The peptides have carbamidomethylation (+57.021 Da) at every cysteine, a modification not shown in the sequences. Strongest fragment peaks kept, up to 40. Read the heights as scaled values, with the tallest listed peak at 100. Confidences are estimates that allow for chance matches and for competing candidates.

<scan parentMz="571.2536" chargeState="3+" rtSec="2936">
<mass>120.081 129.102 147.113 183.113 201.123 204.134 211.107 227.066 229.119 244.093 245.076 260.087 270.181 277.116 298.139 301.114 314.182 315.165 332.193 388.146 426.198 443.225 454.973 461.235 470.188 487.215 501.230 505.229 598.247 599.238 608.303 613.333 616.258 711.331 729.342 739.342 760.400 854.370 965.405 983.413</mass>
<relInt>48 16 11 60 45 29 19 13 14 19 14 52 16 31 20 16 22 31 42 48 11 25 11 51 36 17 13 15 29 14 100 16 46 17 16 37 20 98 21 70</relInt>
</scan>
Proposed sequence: EVSGDQIEDMFEQGK - 99%
Modifications: none
Calculated mass: 1710.7407 Da
Precursor error: -1.0 ppm
Cleavages seen: 10 of 14
From protein: Syntaxin-11 (STX11, O75558)
Neutral mass: 1710.739 Da
Order not shown by the fragments: E1-V2, S3-Q6
Identified fragments: 120.081 immonium F; 129.102 y1-H2O; 147.113 y1; 201.123 a2; 204.134 y2; 211.107 b2-H2O; 227.066 int(ED-H2O); 229.119 b2; 244.093 int(DQ); 245.076 int(ED); 260.087 int(SGD); 277.116 int(FE); 298.139 b3-H2O; 301.114 int(GDQ); 314.182 y3-H2O; 315.165 y3-NH3; 332.193 y3; 388.146 int(SGDQ); 443.225 y4-H2O; 461.235 y4; 470.188 b5-H2O; 598.247 b6-H2O; 608.303 y5; 616.258 b6; 711.331 b7-H2O; 729.342 b7; 739.342 y6; 854.370 y7; 965.405 y8-H2O; 983.413 y8

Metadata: Sampled organism(s): Homo sapiens. Protease: trypsin. Fragmentation used: HCD.